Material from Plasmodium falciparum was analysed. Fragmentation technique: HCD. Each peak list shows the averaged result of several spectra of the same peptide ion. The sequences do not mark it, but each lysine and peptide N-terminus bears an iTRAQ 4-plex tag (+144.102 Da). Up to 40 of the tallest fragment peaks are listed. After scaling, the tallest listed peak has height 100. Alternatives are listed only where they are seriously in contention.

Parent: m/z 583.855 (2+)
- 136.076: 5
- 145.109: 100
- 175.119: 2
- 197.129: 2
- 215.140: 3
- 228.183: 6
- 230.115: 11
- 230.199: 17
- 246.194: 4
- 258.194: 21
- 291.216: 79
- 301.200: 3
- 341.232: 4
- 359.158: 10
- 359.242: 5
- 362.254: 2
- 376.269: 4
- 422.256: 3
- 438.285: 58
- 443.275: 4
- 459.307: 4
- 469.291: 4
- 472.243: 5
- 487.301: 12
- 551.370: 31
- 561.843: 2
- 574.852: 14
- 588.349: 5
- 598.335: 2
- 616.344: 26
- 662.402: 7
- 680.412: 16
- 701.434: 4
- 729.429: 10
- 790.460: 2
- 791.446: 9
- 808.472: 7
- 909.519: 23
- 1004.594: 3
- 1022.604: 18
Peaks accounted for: y1 +K at 291.22, y2 +F at 438.29, y3 +L at 551.37, y4 +E at 680.41, y5 +Q at 808.47, y6 +T at 909.52, b1 +L at 258.19, b2 +T at 359.24, b3 +Q at 487.30, b4 +E at 616.34, b5 +L at 729.43, y4-H2O at 662.40, y5-H2O at 790.46, y5-NH3 at 791.45, b2-H2O at 341.23, b3-H2O at 469.29, b4-H2O at 598.34, a1 at 230.20, a3 at 459.31, a4 at 588.35, a5 at 701.43, precursor-H2O 2+ at 574.85, int TQ at 230.12, int TQE at 359.16, int TQEL at 472.24, intact tag at 145.11
Rank 1: LTQELFK
Reliability: very strong, 99%
Modifications: only the fixed ones
Formula: C49[13C]6H91N11[15N]2O14
Calculated mass: 1165.6950 Da
Matched intensity: 89%